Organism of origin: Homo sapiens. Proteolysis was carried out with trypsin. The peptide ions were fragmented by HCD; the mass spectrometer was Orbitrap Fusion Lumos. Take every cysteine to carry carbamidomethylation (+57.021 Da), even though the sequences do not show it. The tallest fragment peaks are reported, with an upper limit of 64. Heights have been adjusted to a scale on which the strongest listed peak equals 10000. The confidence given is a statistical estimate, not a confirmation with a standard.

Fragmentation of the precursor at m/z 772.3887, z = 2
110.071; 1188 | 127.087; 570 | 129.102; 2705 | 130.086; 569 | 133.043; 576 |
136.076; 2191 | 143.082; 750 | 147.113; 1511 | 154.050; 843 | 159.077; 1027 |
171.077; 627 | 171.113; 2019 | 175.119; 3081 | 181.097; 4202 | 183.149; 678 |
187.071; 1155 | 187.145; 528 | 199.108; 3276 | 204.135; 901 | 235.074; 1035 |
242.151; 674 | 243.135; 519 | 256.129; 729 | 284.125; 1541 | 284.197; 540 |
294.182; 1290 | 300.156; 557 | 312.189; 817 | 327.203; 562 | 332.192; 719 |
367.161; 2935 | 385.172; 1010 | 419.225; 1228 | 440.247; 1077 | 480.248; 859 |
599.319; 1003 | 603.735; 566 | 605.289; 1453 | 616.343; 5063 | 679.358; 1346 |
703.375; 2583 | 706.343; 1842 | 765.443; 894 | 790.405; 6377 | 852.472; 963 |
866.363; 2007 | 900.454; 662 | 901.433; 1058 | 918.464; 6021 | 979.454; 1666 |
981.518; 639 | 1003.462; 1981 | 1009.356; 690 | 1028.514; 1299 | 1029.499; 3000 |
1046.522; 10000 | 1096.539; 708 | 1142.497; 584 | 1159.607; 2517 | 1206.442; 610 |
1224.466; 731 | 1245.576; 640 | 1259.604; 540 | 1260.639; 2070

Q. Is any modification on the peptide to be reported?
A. Nope.

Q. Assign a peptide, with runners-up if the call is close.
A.
1. DAPTIQQSSPGSSLR (0.99)

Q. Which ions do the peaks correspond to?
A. 1046.522 (y10) | 790.405 (y8) | 918.464 (y9) | 616.343 (y6) | 181.097 (internal PT-H2O) | 199.108 (internal PT) | 175.119 (y1) | 1029.499 (y10-NH3) | 367.161 (b4-H2O) | 703.375 (y7) | 1159.607 (y11) | 171.113 (internal PT-CO) | 284.125 (b3) | 679.358 (y13²⁺) | 1028.514 (y10-H2O) | 187.071 (b2) | 440.247 (internal PTIQ) | 901.433 (y9-NH3) | 159.077 (a2) | 385.172 (b4) | 599.319 (y6-NH3) | 480.248 (b5-H2O) | 256.129 (a3) | 242.151 (internal IQ) | 900.454 (y9-H2O)

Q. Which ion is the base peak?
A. The peak at m/z 1046.522 is assigned to y10, which represents the last 10 residues (QQSSPGSSLR), charge 1+.